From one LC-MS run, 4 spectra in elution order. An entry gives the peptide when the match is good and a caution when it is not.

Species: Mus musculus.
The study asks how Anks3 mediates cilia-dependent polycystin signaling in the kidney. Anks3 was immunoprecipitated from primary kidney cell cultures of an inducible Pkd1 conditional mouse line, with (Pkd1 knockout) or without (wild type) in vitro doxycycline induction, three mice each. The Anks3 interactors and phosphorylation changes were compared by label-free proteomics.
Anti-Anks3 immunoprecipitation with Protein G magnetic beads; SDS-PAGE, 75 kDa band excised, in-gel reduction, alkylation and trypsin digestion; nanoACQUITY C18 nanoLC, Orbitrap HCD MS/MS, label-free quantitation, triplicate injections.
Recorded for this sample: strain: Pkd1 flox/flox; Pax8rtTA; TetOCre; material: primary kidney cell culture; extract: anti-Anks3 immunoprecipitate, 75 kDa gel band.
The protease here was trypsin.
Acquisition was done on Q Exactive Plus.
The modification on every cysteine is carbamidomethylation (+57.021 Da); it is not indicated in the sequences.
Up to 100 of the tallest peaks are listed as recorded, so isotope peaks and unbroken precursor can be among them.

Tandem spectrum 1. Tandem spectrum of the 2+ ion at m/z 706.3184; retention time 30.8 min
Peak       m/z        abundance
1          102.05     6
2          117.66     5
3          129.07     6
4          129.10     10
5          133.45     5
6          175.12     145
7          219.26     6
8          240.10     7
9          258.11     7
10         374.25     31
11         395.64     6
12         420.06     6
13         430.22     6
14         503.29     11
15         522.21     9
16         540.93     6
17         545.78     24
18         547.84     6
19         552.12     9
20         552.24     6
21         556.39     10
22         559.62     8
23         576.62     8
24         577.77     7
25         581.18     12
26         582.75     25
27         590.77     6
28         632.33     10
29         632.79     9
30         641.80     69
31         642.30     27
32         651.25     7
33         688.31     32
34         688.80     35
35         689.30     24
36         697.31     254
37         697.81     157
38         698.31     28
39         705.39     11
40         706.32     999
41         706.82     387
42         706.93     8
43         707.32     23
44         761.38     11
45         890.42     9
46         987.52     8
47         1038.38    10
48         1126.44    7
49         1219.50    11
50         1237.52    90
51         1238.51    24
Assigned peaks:
175.12 → y1
374.25 → y3
503.29 → y4
632.33 → y5
761.38 → y6
890.42 → y7
577.77 → y9++
641.80 → y10++
258.11 → b2
522.21 → b4
651.25 → b5
1038.38 → b8
1237.52 → b10
632.79 → y10-H2O++
240.10 → b2-H2O
1219.50 → b10-H2O
102.05 → a1
697.31 → precursor-H2O++
706.32 → precursor++
642.30 → y10++ isotope
697.81 → precursor-H2O++ isotope
698.31 → precursor-H2O++ 2nd isotope
706.82 → precursor++ isotope
707.32 → precursor++ 2nd isotope
Best match: EQLEEEEEAKR, carrying a sodium ion in place of a proton (+21.982 Da) at an undetermined site (high)

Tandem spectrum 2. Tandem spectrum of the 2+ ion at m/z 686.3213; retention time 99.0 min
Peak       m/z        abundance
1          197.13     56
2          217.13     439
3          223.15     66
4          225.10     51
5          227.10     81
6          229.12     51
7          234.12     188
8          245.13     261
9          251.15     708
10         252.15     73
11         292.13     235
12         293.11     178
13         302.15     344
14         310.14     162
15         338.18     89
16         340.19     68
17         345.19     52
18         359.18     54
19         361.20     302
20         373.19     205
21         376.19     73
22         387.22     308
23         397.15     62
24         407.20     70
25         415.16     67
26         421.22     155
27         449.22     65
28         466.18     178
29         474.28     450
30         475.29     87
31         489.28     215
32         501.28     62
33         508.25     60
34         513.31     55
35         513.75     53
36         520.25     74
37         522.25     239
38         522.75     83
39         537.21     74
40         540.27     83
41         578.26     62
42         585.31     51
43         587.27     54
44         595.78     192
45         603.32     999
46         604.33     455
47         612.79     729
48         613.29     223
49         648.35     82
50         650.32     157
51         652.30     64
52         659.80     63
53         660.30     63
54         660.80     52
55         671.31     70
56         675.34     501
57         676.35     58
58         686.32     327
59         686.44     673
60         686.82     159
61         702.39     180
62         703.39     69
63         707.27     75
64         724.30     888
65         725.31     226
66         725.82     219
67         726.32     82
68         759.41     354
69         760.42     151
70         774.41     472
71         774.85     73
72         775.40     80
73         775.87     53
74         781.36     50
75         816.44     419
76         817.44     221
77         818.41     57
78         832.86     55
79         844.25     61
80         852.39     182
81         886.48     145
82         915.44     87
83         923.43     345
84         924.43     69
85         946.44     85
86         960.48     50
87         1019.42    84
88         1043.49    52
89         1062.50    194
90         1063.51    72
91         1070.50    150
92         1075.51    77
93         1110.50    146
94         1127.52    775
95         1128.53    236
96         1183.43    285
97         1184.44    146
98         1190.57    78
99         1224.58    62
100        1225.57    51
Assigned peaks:
310.14 → y2
724.30 → y6
852.39 → y7
923.43 → y8
1070.50 → y9
1127.52 → y10
1224.58 → y11
612.79 → y11++
245.13 → b2
302.15 → b3
449.22 → b4
520.25 → b5
648.35 → b6
1062.50 → b10
1190.57 → b11
595.78 → b11++
292.13 → y2-H2O
293.11 → y2-NH3
707.27 → y6-NH3
1110.50 → y10-NH3
587.27 → b11-NH3++
217.13 → a2
421.22 → a4
686.32 → precursor++
373.19 → internal PGFA
415.16 → internal PGME
501.28 → internal PGFAK
613.29 → y11++ isotope
686.82 → precursor++ isotope
924.43 → y8 isotope
1063.51 → b10 isotope
1128.53 → y10 isotope
1225.57 → y11 isotope
Best match: FPGFAKPGMEQY (very high)

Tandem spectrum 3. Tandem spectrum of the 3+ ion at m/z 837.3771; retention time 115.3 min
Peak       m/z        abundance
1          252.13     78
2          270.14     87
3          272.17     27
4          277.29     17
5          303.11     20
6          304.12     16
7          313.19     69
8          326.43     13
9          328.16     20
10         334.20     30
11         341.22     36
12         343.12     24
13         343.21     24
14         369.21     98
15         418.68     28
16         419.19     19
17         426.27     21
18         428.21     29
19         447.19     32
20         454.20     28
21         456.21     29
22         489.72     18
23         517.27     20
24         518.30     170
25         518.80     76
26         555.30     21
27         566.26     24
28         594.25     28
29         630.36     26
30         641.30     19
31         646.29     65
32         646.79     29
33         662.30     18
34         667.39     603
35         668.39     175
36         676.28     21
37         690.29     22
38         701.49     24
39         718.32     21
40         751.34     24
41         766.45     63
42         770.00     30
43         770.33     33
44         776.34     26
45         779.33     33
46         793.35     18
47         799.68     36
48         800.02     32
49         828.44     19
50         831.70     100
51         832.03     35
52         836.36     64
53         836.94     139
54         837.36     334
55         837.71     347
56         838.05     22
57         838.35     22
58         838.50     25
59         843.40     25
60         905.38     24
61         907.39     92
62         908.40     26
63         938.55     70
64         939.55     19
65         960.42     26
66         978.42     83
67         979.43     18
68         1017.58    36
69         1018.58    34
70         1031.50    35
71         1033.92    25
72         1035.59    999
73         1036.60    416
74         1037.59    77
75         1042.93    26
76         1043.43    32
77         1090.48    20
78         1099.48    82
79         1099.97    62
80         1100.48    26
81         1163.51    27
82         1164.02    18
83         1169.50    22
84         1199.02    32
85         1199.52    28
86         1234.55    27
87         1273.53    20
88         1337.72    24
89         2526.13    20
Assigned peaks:
517.27 → y4
630.36 → y5
1031.50 → y9
978.42 → y16++
1042.93 → y17++
1099.48 → y18++
1163.51 → y19++
1199.02 → y20++
313.19 → b3
426.27 → b4
1033.92 → y17-H2O++
1090.48 → y18-H2O++
831.70 → precursor-NH3+++
832.03 → precursor-NH3+++ isotope
1043.43 → y17++ isotope
1099.97 → y18++ isotope
1100.48 → y18++ 2nd isotope
1164.02 → y19++ isotope
1199.52 → y20++ isotope
Best match: IAQLEEELEEEQGNTELINDR and a calcium ion in place of two protons (+37.947 Da), position not fixed by the fragments (low)

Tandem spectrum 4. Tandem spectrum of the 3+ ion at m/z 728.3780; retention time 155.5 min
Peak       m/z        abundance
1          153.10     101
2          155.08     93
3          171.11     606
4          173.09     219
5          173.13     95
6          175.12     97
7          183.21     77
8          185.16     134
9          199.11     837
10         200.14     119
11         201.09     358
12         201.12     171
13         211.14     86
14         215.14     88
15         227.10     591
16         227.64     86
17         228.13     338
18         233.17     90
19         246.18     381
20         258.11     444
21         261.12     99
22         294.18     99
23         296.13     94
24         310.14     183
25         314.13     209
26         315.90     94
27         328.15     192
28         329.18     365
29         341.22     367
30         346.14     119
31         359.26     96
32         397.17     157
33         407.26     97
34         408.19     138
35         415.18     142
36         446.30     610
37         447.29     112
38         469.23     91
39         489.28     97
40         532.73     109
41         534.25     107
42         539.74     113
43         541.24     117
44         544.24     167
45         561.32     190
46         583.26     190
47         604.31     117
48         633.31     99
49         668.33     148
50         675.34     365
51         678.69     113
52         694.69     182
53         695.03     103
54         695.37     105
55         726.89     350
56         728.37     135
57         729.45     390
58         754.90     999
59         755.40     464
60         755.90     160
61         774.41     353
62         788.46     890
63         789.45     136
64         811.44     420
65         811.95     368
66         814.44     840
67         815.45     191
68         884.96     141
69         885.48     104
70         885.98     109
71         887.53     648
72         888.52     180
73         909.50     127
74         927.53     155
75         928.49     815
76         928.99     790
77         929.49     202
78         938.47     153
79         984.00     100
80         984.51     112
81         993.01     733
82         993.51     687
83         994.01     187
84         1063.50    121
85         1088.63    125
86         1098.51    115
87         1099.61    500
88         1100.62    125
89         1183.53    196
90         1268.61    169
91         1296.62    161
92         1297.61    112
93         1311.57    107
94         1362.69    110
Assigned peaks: no ion series assigned
Best match: unassigned